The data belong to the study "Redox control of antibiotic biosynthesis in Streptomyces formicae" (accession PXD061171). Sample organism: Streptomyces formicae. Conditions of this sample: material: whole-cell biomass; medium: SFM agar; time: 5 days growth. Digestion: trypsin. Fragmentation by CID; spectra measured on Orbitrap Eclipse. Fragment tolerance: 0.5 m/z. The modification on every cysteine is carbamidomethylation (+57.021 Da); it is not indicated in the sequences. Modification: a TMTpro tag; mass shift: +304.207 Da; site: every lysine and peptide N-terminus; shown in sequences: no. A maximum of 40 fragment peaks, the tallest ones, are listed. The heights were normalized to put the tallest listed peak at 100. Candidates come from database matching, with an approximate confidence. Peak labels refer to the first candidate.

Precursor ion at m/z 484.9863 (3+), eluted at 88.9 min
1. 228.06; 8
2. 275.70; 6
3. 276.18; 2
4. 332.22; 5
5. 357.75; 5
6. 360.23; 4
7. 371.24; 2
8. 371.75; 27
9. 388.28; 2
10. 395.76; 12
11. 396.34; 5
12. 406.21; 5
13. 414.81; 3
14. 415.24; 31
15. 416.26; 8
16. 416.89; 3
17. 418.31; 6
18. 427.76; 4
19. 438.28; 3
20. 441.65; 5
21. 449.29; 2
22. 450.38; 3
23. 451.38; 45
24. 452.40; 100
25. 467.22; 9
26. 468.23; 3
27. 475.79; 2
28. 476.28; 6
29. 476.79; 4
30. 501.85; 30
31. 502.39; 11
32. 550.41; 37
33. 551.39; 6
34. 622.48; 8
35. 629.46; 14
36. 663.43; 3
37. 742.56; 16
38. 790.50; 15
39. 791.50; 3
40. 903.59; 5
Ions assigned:
y1 451.38
y2 550.41
y2++ 275.70
y3 663.43
y3++ 332.22
b3 622.48
b4++ 360.23
b5 790.50
b5++ 395.76
b6 903.59
b6++ 452.40
b7++ 501.85
y2 isotope 551.39
b5 isotope 791.50
Top candidate: GFLPALVK
Assignment confidence: 50%
Next best: GFLPAIVK (50%)
These differ only by I and L, which have the same mass.
Neutral mass: 1451.937 Da